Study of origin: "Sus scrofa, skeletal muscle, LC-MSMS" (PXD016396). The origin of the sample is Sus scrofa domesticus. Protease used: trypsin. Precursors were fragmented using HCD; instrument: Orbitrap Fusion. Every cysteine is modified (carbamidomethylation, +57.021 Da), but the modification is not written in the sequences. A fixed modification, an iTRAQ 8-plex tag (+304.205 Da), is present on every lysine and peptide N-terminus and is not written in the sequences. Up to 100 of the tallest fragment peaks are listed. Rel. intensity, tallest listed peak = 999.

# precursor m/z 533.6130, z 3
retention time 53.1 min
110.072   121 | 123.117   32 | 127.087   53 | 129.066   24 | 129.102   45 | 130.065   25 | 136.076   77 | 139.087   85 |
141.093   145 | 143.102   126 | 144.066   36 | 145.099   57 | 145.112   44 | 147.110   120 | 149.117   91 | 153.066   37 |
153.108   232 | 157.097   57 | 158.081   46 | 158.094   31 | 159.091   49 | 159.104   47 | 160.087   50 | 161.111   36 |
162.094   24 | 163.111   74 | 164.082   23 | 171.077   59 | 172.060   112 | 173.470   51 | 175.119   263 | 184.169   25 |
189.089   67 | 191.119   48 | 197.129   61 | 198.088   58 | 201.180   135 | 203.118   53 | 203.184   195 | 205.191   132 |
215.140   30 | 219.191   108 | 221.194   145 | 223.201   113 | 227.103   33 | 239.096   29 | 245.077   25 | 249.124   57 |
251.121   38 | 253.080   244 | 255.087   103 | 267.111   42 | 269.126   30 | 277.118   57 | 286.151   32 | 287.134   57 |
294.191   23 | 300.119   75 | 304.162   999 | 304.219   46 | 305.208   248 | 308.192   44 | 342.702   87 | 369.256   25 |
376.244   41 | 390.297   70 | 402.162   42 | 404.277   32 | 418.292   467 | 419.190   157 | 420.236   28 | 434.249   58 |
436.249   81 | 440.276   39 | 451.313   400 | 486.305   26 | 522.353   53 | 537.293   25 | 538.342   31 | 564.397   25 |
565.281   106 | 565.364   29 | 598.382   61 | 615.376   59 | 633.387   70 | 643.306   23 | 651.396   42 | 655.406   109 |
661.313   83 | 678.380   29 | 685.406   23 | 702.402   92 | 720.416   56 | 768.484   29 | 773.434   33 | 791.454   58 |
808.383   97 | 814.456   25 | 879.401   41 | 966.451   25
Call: INTSAFELN[Deamidated]ER - high, 99%
Mods: deamidation on N9
Mass error: -5.2 ppm
Explained intensity: 32%
Backbone bonds with an ion: 8 of 10
Fragment assignments:
304.16 y2
418.29 b1
175.12 y1
419.19 y3
808.38 y6
702.40 b4-H2O
661.31 y5
390.30 a1
633.39 b3
615.38 b3-H2O
791.45 b5
287.13 y2-NH3
720.42 b4
402.16 y3-NH3
773.43 b5-H2O
286.15 y2-H2O
158.09 y1-NH3
966.45 y8
643.31 y5-H2O